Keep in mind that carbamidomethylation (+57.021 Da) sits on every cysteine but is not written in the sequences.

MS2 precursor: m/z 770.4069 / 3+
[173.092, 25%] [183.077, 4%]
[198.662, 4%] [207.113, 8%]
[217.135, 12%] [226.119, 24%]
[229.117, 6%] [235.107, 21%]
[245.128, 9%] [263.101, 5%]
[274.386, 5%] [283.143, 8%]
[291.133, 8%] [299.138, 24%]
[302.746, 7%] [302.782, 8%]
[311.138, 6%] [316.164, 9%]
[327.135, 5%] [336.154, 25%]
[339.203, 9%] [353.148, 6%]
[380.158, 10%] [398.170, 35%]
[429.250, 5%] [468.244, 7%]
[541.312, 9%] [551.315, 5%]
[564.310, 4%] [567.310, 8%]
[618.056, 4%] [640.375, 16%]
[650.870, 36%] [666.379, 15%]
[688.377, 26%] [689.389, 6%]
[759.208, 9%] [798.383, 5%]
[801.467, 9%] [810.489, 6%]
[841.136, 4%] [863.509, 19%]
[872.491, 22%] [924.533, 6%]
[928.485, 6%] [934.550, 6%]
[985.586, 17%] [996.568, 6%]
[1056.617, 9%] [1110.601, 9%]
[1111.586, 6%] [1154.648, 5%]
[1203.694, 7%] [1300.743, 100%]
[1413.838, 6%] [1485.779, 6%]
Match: TAYYSFYLPFALALHLAGYK
Confidence in the match: 0.99
PTMs: none
Elemental formula: C116H161N23O27
Mass error: +2.4 ppm
Matched intensity: 63%
Backbone bonds with an ion: 11 of 19
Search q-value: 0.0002
Source protein: Farnesyl pyrophosphate synthase (Fpps, Q7KN61)
Species: Drosophila melanogaster
Order taken from the database: T1-A2, Y4-Y7, L16-K20
Peaks accounted for: b2 (173.092); int(AY-CO) (207.113); int(PF-CO) (217.135); int(AY) (235.107); int(PF) (245.128); int(FY-CO) (283.143); int(YY-CO) (299.138); int(FY) (311.138); int(PFA) (316.164); int(YY) (327.135); b3 (336.154); int(AYY) (398.170); int(LPFA) (429.250); y5 (551.315); y12++ (650.870); y6 (688.377); y7 (801.467); y8 (872.491); y9 (985.586); y10 (1056.617); y11 (1203.694); y12 (1300.743); y13 (1413.838)

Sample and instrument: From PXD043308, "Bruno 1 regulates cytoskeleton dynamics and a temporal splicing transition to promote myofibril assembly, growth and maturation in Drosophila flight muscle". Species sampled: Drosophila melanogaster. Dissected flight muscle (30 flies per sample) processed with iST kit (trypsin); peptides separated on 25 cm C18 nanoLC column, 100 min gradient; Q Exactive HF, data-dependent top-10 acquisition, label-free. Conditions of this sample: material: flight muscle. Proteolysis: trypsin. Fragmentation: HCD; instrument: Q Exactive HF.